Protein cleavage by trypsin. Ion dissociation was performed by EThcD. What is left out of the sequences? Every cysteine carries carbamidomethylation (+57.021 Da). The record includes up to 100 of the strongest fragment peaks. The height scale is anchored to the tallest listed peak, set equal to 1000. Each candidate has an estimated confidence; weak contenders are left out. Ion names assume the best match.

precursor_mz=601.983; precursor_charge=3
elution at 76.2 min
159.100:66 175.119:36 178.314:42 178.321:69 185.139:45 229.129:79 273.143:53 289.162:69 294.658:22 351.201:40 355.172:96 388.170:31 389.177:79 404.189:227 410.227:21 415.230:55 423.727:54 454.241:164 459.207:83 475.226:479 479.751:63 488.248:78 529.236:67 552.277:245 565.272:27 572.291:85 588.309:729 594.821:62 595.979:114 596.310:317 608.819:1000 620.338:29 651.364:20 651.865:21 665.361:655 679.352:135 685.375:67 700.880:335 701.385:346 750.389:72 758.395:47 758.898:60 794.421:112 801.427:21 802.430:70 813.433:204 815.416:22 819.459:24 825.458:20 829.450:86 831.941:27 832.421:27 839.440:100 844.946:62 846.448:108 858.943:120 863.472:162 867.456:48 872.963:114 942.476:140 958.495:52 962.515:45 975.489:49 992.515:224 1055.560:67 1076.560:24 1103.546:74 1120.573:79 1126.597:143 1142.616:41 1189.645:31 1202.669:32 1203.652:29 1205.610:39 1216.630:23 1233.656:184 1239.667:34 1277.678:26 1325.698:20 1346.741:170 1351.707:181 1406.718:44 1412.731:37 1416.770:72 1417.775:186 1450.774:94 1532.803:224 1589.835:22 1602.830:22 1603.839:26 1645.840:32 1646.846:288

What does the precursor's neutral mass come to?
Using (m/z − 1.00728) × 3, the mass is 1802.927 Da.

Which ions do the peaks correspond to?
608.819 [b11^2]; 588.309 [y5]; 665.361 [b12^2]; 475.226 [y4]; 701.385 [b13^2 iso1]; 700.880 [b13^2]; 596.310 [prec-NH3^3]; 1646.846 [c15]; 552.277 [b10^2]; 404.189 [y3]; 992.515 [c9]; 1532.803 [c14]; 813.433 [z7]; 1417.775 [c13]; 1233.656 [c11]; 1351.707 [z12]; 1346.741 [c12]; 454.241 [c4]; 863.472 [c8]; 1126.597 [z10]; 942.476 [z8]; 679.352 [c6]; 858.943 [z15^2]; 595.979 [prec-H2O^3]; 794.421 [z14^2]; 846.448 [b8]; 355.172 [c3]; 1450.774 [z13]; 829.450 [y7]; 572.291 [z5]; 459.207 [z4]; 1120.573 [c10]; 389.177 [z3+H]; 488.248 [b9^2]; 1103.546 [b10]; 1416.770 [c13-H]; 750.389 [c7]; 802.430 [y14^2]; 289.162 [y2]; 685.375 [z6]; 1055.560 [z9]; 159.100 [z1]; 479.751 [y8^2]; 758.898 [b14^2 iso1]; 415.230 [y7^2]; 423.727 [b8^2]; 273.143 [z2]; 958.495 [y8]; 975.489 [b9]; 758.395 [b14^2]; 1142.616 [y10]; 351.201 [y6^2]; 175.119 [y1]; 1239.667 [y11]; 1645.840 [c15-H]; 388.170 [z3]; 620.338 [y11^2]; 565.272 [b5]; 1216.630 [b11]; 294.658 [y5^2]; 815.416 [b15^2]

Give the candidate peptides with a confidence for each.
1) AEHVQPAIEQILADNR [0.99]

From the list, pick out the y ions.
y1, y2, y3, y4, y5, y6, y7, y8, y10, y11 and y14.

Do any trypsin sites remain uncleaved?
There are none.

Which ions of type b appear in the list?
b5, b8, b9, b10, b11, b12, b13, b14 and b15.

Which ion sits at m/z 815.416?
The peak at m/z 815.416 is the ion b15^2, which here means the first 15 residues (AEHVQPAIEQILADN), charge 2+.